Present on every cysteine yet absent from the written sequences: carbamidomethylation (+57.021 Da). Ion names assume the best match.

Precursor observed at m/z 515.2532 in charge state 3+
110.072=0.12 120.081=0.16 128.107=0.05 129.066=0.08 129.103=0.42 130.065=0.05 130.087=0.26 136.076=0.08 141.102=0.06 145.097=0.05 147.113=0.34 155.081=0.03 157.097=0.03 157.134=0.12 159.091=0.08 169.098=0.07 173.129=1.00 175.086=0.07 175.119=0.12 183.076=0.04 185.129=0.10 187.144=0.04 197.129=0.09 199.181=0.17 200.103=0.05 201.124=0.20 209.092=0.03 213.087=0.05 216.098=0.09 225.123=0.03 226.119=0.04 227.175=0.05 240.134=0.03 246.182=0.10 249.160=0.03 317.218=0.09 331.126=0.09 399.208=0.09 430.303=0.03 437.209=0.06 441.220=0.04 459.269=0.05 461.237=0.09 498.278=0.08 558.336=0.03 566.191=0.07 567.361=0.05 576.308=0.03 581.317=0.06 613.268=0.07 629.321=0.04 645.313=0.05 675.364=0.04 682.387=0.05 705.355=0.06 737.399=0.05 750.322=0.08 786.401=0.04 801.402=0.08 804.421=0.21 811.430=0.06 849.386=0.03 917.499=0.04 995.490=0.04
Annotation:
imm H 110.072
y1-H2O 129.103
y1-NH3 130.087
y1 147.113
imm W 159.091
b2-H2O 226.119
y2 246.182
y3 317.218
y4 430.303
y5 567.361
y6 682.387
y7 811.430
Candidates:
#1 [Carbamyl]-SLTSDWEDHLAVK	very high, 99%
PTMs: carbamylation on the N-terminus | Monoisotopic mass: 1542.7314 Da | Bond coverage: 7 of 12 | Protein's organism: Homo sapiens

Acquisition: The material is from Homo sapiens. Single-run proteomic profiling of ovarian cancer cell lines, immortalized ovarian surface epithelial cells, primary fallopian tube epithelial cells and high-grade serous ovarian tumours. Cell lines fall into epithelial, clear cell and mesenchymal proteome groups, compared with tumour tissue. Conditions of this sample: material: cell line; strain: OVCAR3. Enzyme used for proteolysis: trypsin. Fragmentation was done with HCD.